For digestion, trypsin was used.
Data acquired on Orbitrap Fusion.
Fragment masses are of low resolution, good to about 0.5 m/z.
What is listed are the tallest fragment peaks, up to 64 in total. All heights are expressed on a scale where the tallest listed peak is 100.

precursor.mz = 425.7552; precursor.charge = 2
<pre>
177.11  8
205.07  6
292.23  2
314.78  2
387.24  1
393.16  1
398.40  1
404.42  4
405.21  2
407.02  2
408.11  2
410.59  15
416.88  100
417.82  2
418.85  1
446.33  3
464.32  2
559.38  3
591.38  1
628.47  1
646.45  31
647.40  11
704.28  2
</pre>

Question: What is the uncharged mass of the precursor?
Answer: By the relation M = (m/z − 1.00728) × 2, M is 849.496 Da.

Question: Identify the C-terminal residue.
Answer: K (lysine).

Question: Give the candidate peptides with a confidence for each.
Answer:
* GFSLSVLK (near certain)

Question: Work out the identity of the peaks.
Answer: [(446.33, "y4"), (559.38, "y5"), (646.45, "y6"), (205.07, "b2"), (292.23, "b3"), (387.24, "b4-H2O"), (177.11, "a2"), (416.88, "p-H2O(2+)"), (647.40, "y6 iso1")]

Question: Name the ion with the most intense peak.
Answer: Ion: p-H2O(2+). m/z: 416.88. Corresponds to the whole peptide after loss of water.

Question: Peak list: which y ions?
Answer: y4, y5 and y6.

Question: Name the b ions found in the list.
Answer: b2 and b3.

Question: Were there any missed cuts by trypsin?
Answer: No missed cleavages.